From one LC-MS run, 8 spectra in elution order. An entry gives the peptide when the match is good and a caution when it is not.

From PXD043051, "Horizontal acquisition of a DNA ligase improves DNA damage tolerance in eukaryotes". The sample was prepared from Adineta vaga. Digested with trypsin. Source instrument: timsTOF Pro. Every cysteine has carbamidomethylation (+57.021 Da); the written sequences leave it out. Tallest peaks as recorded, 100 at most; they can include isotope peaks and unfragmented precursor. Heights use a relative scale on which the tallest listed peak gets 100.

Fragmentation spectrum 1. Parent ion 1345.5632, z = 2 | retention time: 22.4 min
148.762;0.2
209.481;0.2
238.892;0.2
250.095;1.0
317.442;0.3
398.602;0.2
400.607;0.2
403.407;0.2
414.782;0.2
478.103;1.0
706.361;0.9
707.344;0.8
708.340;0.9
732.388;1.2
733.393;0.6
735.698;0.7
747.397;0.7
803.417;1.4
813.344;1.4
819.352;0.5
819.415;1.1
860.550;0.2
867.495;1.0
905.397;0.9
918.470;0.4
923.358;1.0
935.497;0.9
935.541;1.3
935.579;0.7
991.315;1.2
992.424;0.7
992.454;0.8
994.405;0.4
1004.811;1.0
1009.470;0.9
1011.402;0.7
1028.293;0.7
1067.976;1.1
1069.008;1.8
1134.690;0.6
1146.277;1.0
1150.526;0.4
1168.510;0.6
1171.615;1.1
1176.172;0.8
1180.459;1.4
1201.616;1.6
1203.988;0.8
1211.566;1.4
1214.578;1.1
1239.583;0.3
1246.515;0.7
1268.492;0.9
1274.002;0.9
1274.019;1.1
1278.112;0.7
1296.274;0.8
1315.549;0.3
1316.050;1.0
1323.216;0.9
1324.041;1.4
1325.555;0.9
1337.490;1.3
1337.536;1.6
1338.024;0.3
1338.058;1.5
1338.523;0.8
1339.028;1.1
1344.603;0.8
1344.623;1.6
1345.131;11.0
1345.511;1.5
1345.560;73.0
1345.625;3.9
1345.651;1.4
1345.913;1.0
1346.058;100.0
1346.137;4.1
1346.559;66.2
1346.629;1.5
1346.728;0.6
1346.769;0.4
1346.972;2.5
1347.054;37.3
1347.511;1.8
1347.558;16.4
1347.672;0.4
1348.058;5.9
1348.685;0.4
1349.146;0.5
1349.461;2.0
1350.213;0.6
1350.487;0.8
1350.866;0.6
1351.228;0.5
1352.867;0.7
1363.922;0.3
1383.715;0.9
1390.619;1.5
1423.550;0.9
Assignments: no ion series assigned
What it could be: no reliable match

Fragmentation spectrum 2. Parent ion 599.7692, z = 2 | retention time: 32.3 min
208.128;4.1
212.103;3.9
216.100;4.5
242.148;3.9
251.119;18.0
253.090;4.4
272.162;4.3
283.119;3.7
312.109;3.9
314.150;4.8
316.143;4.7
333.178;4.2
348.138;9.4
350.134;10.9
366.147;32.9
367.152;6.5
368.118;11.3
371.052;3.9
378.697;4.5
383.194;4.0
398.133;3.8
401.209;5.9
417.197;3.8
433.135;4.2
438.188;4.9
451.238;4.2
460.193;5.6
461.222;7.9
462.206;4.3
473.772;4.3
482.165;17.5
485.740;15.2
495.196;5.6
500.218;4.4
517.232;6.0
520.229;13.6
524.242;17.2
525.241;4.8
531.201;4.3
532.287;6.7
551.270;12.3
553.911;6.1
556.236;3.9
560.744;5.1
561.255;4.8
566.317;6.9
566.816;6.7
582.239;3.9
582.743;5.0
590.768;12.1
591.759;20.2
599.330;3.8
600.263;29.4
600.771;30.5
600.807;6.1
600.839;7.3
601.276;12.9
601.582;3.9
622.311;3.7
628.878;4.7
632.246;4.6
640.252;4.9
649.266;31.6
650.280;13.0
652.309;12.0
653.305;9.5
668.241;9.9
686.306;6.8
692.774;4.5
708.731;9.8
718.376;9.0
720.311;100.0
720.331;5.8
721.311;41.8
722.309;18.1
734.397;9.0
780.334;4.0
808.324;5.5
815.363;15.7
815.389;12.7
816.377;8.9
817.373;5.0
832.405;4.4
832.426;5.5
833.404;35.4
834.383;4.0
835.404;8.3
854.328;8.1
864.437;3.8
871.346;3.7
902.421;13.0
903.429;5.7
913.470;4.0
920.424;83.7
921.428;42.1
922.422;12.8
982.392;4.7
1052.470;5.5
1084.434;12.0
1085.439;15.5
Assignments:
ion	m/z
y4	520.229
y5	649.266
y6	720.311
y7	833.404
y7 2+	417.197
y8	920.424
b3	366.147
y5-NH3	632.246
y7-H2O	815.389
y8-H2O	902.421
y9-H2O 2+	517.232
b3-H2O	348.138
b4-H2O	461.222
a2	251.119
parent-H2O 2+	590.768
int SIA	272.162
b3 isotope	367.152
y6 isotope	721.311
y6 2nd isotope	722.309
y8-H2O isotope	903.429
y8 isotope	921.428
What it could be:
  FMSIAEQCGR (confidence 85%)
Molecular formula: C49H79N15O16S2; Residues the ladder does not order: F1-M2, Q7-R10
Apparently also in the isolation window: DDHNWWQAK (2+, m/z 600.27): b3 368.118, b4 482.165, y4 532.287, b5 668.241, y6 832.405

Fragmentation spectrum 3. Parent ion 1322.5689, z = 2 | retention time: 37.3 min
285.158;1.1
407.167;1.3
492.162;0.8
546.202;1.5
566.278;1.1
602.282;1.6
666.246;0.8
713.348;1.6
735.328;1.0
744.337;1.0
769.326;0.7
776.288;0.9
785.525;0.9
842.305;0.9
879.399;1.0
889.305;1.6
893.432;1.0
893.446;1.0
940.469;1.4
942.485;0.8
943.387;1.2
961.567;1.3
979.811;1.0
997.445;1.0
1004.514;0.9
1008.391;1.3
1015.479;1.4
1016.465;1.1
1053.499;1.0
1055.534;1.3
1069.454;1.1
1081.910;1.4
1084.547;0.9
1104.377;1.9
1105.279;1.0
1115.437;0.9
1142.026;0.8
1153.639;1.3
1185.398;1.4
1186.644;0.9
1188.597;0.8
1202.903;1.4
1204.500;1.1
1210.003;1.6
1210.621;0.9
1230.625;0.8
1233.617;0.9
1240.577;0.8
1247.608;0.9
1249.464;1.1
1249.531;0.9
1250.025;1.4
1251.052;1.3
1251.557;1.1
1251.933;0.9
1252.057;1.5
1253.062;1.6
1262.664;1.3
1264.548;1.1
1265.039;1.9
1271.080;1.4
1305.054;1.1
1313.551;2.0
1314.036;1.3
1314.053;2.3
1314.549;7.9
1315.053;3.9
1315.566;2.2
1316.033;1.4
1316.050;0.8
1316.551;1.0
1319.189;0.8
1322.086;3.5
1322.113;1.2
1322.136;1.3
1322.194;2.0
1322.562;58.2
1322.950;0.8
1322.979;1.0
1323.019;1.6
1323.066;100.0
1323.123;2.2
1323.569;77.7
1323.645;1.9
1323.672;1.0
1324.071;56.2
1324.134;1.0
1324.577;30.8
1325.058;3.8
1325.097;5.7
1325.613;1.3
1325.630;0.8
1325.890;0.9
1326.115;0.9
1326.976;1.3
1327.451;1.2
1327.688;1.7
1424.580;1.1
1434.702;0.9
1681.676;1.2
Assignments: no ion series assigned
What it could be: no reliable match

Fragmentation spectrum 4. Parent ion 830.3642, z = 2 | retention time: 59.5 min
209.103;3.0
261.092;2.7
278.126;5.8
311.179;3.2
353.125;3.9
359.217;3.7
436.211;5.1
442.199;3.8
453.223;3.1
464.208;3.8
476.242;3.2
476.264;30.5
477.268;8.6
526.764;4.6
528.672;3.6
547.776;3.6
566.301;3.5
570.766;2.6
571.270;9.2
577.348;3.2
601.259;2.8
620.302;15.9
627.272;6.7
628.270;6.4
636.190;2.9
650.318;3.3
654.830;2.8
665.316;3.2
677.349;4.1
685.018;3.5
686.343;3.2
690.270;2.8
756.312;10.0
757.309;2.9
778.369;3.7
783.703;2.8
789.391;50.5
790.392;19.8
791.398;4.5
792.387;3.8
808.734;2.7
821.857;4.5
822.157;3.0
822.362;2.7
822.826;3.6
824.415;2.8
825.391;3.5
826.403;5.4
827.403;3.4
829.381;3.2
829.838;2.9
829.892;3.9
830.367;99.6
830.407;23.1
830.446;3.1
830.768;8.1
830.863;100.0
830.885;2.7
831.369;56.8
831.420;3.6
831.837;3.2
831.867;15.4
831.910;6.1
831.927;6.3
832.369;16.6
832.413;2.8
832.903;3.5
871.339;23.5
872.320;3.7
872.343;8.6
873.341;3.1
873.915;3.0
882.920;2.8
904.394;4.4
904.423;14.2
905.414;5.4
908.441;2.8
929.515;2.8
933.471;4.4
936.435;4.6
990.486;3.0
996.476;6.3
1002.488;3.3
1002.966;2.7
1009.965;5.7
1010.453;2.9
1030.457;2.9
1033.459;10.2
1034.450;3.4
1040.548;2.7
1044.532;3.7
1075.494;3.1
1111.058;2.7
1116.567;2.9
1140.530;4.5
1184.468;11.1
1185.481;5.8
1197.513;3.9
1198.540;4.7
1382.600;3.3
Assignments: no ion series assigned
What it could be: no confident match

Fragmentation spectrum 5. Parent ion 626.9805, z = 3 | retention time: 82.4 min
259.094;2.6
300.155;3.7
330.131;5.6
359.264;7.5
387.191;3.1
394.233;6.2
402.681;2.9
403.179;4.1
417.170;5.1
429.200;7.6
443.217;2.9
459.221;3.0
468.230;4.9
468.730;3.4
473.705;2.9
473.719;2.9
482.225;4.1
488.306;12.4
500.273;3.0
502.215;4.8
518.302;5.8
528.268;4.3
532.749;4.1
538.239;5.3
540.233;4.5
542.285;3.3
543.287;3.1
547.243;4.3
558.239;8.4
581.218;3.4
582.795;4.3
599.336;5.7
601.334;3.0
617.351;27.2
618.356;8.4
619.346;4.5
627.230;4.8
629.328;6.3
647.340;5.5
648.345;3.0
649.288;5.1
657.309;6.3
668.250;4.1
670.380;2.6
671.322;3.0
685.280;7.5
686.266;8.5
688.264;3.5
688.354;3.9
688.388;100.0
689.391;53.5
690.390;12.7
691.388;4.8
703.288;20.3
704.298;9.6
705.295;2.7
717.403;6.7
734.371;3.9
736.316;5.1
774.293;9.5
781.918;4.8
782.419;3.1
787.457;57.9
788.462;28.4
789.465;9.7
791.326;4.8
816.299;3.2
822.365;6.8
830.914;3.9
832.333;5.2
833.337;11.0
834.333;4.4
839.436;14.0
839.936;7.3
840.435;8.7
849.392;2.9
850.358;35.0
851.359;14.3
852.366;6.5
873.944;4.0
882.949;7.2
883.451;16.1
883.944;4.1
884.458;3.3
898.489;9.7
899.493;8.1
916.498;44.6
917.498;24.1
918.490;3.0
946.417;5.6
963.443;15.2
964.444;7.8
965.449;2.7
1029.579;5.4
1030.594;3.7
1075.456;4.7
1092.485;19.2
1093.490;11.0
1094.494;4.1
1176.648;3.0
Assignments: no ion series assigned
What it could be: not identified

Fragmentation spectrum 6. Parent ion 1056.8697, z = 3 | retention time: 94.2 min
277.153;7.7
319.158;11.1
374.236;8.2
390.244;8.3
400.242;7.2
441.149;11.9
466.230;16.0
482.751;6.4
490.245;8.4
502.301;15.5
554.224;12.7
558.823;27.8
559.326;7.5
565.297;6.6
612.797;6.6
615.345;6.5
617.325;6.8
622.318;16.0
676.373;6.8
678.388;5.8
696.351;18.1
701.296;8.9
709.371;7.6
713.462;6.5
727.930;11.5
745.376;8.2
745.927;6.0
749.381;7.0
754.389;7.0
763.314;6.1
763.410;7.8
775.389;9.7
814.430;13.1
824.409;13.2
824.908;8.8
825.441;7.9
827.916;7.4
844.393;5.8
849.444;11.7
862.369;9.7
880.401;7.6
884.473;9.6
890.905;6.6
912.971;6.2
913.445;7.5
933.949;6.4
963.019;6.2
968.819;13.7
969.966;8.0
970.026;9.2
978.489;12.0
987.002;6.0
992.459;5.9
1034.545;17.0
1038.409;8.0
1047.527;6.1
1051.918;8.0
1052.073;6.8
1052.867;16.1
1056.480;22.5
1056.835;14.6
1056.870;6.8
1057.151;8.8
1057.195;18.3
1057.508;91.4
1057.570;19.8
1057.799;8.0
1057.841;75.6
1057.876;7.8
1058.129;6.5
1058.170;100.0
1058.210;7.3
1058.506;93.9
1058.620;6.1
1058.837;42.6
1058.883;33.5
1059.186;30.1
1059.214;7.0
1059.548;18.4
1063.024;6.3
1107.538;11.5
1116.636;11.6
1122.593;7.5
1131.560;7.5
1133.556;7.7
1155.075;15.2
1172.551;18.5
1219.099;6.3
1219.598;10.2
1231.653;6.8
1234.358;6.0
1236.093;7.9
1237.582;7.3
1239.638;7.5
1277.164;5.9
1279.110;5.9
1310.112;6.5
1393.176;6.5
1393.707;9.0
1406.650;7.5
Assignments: no ion series assigned
What it could be: not identified

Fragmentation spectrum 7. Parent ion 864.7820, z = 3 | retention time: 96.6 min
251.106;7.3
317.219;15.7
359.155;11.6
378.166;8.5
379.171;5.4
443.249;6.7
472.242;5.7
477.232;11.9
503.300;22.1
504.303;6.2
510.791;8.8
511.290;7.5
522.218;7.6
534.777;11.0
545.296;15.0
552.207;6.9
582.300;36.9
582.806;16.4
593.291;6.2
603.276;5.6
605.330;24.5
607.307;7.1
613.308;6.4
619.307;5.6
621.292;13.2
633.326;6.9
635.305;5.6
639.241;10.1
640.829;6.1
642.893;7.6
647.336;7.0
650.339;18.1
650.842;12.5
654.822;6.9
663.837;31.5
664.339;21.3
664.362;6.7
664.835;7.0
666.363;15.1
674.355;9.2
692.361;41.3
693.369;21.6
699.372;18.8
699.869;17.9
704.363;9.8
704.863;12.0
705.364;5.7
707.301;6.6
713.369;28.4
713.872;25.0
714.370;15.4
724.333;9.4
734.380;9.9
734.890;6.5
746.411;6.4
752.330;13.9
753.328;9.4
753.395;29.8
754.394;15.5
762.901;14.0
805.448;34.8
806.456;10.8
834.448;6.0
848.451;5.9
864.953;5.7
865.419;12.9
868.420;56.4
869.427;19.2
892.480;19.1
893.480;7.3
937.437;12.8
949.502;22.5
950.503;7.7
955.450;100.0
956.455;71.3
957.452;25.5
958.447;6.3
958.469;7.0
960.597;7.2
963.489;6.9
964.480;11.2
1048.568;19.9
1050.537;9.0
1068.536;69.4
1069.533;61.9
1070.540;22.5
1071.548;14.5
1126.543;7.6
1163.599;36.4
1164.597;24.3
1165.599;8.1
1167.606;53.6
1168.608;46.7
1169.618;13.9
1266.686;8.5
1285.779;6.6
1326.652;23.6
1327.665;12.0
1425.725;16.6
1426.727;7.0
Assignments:
ion	m/z
y3	317.219
y4	503.300
y5	666.363
y6	753.395
y7	868.420
y8	955.450
y9	1068.536
y9 2+	534.777
y10	1167.606
y11	1266.686
b18 2+	963.489
y8-H2O	937.437
y9-H2O	1050.537
b6-NH3	674.355
b12-NH3 2+	654.822
b13-NH3 2+	704.363
int SGVD	359.155
int VDY	378.166
int VDYV	477.232
int DSYW	552.207
y4 isotope	504.303
b13-NH3 2+ isotope	704.863
b13-NH3 2+ 2nd isotope	705.364
y6 isotope	754.394
y7 isotope	869.427
y8 isotope	956.455
y8 2nd isotope	957.452
y8 3rd isotope	958.447
y9 isotope	1069.533
y9 2nd isotope	1070.540
y9 3rd isotope	1071.548
y10 isotope	1168.608
y10 2nd isotope	1169.618
What it could be:
  SLKNTFLSGVDYVVISDSYWLGK picked at isotope +1 (confidence 90%)
Molecular formula: C121H183N27O36; Residues the ladder does not order: S1-Y12, L21-K23

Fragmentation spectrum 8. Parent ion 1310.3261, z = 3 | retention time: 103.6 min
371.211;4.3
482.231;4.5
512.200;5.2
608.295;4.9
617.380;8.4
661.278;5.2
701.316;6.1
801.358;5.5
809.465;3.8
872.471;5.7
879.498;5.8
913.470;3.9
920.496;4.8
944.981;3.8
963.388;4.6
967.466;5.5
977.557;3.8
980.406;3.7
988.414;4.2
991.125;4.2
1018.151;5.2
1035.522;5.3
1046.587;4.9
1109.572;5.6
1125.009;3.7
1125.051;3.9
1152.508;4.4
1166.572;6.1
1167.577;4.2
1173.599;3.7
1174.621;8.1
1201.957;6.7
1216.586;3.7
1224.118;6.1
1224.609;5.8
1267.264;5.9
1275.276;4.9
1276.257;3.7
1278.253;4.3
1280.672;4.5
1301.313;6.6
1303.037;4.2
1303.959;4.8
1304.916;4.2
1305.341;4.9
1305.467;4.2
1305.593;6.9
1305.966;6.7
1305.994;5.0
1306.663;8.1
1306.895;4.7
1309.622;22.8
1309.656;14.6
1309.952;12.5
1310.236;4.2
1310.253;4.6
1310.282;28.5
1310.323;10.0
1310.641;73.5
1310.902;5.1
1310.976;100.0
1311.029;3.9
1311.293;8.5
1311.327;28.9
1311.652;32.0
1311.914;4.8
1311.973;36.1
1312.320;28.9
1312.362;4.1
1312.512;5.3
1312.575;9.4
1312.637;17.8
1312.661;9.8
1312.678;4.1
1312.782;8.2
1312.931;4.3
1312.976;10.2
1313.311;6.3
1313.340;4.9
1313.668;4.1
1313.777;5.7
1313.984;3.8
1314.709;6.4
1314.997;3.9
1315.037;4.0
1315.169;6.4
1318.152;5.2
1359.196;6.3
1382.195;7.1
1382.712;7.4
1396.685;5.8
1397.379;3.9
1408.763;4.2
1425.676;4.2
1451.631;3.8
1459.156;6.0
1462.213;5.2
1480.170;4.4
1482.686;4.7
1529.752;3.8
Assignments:
ion	m/z
y5	617.380
y9	1166.572
y15 2+	913.470
y23 2+	1315.169
b6	701.316
b25 2+	1382.195
y23-NH3 2+	1306.663
parent 3+	1310.323
y9 isotope	1167.577
What it could be:
  NDDKDLFPLLECLSSIATALQTGFLPYCEPVFVR (confidence 40%)